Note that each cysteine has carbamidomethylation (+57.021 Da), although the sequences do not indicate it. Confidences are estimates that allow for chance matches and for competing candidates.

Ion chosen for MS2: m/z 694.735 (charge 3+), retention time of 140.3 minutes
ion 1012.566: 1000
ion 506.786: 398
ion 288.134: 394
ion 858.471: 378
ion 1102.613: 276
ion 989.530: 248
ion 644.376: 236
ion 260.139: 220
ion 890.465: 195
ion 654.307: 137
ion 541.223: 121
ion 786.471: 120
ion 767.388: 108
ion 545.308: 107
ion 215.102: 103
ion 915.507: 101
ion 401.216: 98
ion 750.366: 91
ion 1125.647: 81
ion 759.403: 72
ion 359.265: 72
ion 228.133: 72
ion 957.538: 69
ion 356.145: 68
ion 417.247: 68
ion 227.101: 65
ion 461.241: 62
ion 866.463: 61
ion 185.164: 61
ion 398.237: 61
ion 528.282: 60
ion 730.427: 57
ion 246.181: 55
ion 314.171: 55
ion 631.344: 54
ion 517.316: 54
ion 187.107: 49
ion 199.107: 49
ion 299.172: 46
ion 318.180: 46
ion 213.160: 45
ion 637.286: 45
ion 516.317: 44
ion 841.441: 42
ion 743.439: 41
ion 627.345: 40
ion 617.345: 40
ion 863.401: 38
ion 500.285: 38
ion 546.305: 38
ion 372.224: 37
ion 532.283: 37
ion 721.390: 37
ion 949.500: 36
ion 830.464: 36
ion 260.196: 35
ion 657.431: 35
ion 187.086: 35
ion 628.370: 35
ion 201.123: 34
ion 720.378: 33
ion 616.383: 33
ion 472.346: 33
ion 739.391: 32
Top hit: VQGLFVVDVLPEENAILVK
Confidence: 99%
PTMs: none | Formula: C97H160N22O28 | Monoisotopic mass: 2081.1772 Da | Matched intensity: 62% | Cleavages seen: 14 of 18 | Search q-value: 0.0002
Interpreted peaks: int(VL-28) (185.164), int(VD-28) (187.107), int(PE-28) (199.107), int(VL) (213.160), int(VD) (215.102), int(PE) (227.101), b2 (228.133), y2 (246.181), int(QGL) (299.172), int(VVD) (314.171), int(GLF) (318.180), int(PEE) (356.145), y3 (359.265), b4 (398.237), int(GLFV) (417.247), int(FVVD) (461.241), y4 (472.346), y9^2 (506.786), a5 (517.316), b5-17 (528.282), int(PEENA) (541.223), b5 (545.308), a6 (616.383), b6-17 (627.345), b6 (644.376), int(PEENAI) (654.307), y6 (657.431), b7 (743.439), y7 (786.471), b8-17 (841.441), b8 (858.471), y8 (915.507), b9 (957.538), y9 (1012.566), y10 (1125.647)
Probably mixed in: TWLVCLDEILK (2+), giving y2 (260.196), b2 (288.134), b3 (401.216), b4 (500.285), y5 (617.345), y7 (890.465), y8 (989.530), y9 (1102.613)

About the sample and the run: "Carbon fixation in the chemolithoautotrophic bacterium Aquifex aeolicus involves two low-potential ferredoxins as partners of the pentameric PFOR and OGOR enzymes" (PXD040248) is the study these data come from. Sample species: Aquifex aeolicus. Sample details: strain: VF5; material: cells; medium: SME mineral medium with H2/CO2 and thiosulfate; time: late exponential phase; extract: soluble fraction. Protease: trypsin. Fragmentation was carried out by HCD, with Q Exactive as the instrument.